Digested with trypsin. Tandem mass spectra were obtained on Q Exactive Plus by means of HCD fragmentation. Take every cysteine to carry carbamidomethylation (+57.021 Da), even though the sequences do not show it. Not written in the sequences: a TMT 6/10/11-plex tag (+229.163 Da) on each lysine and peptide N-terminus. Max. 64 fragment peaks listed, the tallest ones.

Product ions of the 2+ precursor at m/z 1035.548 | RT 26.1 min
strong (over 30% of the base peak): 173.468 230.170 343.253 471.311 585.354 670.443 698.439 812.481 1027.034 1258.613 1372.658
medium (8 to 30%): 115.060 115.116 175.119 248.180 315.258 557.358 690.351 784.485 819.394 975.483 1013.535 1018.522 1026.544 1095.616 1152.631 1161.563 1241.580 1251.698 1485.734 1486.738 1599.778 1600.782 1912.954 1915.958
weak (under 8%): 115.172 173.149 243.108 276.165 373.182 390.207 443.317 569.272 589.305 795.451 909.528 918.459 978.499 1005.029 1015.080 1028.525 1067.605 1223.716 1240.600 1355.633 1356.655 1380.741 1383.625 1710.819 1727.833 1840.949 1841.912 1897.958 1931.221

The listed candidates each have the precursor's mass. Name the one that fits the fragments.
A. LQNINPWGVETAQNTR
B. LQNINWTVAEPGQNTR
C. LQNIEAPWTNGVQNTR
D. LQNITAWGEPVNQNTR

A, LQNINPWGVETAQNTR.

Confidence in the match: near certain, 99%
Peak annotations:
812.481	b(5)
1258.613	y(11)
585.354	b(3)
1027.034	precursor-17^2
230.170	cleaved tag
698.439	b(4)
1372.658	y(12)
471.311	b(2)
343.253	b(1)
670.443	a(4)
975.483	y(9)
315.258	a(1)
690.351	y(6)
1095.616	b(7)
557.358	a(3)
175.119	y(1)
819.394	y(7)
1600.782	y(14) isotope
1152.631	b(8)
1241.580	y(11)-17
784.485	a(5)
1161.563	y(10)
1599.778	y(14)
1026.544	precursor-18^2
1486.738	y(13) isotope
1251.698	b(9)
1485.734	y(13)
1355.633	y(12)-17
589.305	y(5)
1380.741	b(10)
443.317	a(2)
795.451	b(5)-17
1727.833	y(15)
1710.819	y(15)-17
1240.600	y(11)-18
909.528	b(6)
373.182	y(3)-17
276.165	y(2)
243.108	QN internal
390.207	y(3)
569.272	PWGVE internal
918.459	y(8)